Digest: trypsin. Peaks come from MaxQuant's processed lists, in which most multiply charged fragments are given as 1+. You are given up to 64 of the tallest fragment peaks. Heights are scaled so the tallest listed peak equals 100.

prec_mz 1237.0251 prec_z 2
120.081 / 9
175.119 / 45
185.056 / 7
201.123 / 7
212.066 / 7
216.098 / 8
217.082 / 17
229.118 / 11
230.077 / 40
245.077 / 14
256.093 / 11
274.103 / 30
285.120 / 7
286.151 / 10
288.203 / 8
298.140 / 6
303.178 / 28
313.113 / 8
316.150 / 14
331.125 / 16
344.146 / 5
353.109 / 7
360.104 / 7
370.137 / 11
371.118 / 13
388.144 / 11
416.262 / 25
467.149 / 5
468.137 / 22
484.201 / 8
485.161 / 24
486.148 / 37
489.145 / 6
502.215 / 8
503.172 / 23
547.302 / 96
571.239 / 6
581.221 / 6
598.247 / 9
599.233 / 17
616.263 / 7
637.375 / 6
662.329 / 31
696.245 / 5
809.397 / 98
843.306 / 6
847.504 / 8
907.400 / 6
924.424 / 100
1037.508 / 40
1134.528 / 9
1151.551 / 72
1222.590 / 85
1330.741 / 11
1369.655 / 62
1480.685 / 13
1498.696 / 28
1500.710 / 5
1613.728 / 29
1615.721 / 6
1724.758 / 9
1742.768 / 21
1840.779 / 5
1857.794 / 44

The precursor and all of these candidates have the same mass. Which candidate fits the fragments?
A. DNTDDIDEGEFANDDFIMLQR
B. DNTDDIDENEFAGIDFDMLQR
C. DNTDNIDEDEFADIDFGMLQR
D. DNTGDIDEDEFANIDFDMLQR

D = DNTGDIDEDEFANIDFDMLQR. In terms of matched b and y ions, the counts are 11 for A, 10 for B, 6 for C and 20 for D.

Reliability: 0.99
Marked peaks:
175.119: y1
303.178: y2
416.262: y3
547.302: y4
662.329: y5
809.397: y6
924.424: y7
1037.508: y8
1151.551: y9
1222.590: y10
1369.655: y11
1498.696: y12
1613.728: y13
1742.768: y14
1857.794: y15
230.077: b2
331.125: b3
388.144: b4
503.172: b5
616.263: b6
286.151: y2-NH3
907.400: y7-NH3
1134.528: y9-NH3
1480.685: y12-H2O
1724.758: y14-H2O
1840.779: y15-NH3
212.066: b2-H2O
313.113: b3-H2O
370.137: b4-H2O
371.118: b4-NH3
485.161: b5-H2O
486.148: b5-NH3
598.247: b6-H2O
599.233: b6-NH3
843.306: b8-NH3
201.123: internal DI-CO
216.098: internal NT
217.082: internal DE-CO
229.118: internal DI
245.077: internal DE
256.093: internal TGD-H2O
274.103: internal TGD
344.146: internal DID
360.104: internal DED
489.145: internal DEDE
120.081: F immonium